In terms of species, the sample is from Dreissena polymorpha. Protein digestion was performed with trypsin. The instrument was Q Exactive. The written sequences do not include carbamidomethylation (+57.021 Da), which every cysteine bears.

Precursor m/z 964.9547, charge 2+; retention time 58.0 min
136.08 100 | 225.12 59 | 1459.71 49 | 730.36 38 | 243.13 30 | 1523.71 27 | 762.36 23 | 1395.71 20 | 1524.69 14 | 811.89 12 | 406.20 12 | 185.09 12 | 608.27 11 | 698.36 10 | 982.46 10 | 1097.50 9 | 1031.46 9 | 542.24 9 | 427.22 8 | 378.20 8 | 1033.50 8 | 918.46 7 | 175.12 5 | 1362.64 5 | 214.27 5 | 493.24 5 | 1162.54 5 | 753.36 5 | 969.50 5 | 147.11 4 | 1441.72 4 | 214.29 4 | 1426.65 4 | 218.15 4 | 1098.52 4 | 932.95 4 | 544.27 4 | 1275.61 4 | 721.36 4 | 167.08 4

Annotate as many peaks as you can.
147.11 [y1]; 218.15 [y2]; 493.24 [y4]; 608.27 [y5]; 982.46 [y8]; 1097.50 [y9]; 1426.65 [y12]; 1523.71 [y13]; 762.36 [y13 2+]; 243.13 [b2]; 406.20 [b3]; 1033.50 [y9-CH4SO]; 1162.54 [y10-CH4SO]; 1459.71 [y13-CH4SO]; 730.36 [y13-CH4SO 2+]; 753.36 [y13-H2O 2+]; 225.12 [b2-H2O]; 378.20 [a3]; 932.95 [precursor-CH4SO 2+]; 167.08 [int PS-H2O]; 185.09 [int PS]; 427.22 [int PSLE]; 542.24 [int PSLED]; 136.08 [immonium Y]

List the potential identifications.
  (ac)-SLYPSLEDM(ox)KVDQM(ox)AK 0.99

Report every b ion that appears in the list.
b2 and b3.